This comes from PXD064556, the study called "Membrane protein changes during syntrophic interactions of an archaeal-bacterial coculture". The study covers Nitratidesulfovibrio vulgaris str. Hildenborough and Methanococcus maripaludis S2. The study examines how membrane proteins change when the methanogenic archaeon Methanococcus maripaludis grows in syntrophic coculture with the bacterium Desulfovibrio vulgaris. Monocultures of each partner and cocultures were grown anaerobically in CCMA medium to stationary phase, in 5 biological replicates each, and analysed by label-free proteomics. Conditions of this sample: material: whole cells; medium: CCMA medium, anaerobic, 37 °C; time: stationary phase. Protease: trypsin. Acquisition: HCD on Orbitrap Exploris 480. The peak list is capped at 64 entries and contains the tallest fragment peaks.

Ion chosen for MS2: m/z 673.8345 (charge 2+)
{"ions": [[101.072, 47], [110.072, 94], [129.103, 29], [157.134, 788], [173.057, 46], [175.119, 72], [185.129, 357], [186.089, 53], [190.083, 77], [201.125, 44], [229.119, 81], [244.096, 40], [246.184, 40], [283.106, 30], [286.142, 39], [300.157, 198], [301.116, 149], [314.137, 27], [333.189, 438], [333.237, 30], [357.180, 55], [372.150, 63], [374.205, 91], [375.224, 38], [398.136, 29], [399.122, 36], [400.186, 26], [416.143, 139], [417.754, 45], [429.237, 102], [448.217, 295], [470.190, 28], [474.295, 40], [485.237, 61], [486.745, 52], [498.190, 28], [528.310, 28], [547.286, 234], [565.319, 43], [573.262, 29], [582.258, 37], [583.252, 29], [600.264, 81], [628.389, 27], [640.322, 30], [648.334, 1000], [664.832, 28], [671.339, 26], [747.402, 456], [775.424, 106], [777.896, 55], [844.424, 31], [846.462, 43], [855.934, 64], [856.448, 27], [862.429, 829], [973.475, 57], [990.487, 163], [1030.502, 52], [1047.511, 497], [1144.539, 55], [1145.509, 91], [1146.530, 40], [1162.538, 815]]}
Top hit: ALDGQDVTVDGTR
Assignment confidence: 0.99
Modified residues: none
Formula: C54H91N17O23
Theoretical neutral mass: 1345.6474 Da
Precursor error: +5.2 ppm
Backbone bonds with an ion: 10 of 12
Protein match: Phosphoenolpyruvate synthase (DVU_1833, Q72B07)
Organism: Nitratidesulfovibrio vulgaris
Neutral mass: 1345.654 Da
Residues whose order the peaks leave open: A1-L2, G11-T12
Fragment assignments:
* 175.119 = y1+
* 333.189 = y3+
* 448.217 = y4+
* 547.286 = y5+
* 648.334 = y6+
* 747.402 = y7+
* 374.205 = y7++
* 862.429 = y8+
* 990.487 = y9+
* 1047.511 = y10+
* 1162.538 = y11+
* 185.129 = b2+
* 300.157 = b3+
* 357.180 = b4+
* 485.237 = b5+
* 600.264 = b6+
* 844.424 = y8-H2O+
* 486.745 = y9-H2O++
* 1145.509 = y11-NH3+
* 573.262 = y11-NH3++
* 582.258 = b6-H2O+
* 157.134 = a2+
* 664.832 = precursor-H2O++
* 173.057 = int(DG)
* 186.089 = int(GQ)
* 201.125 = int(VT)
* 229.119 = int(LD)
* 244.096 = int(QD)
* 286.142 = int(LDG)
* 301.116 = int(DGQ)
* 400.186 = int(GQDV)
* 416.143 = int(DGQD)
* 101.072 = Q immonium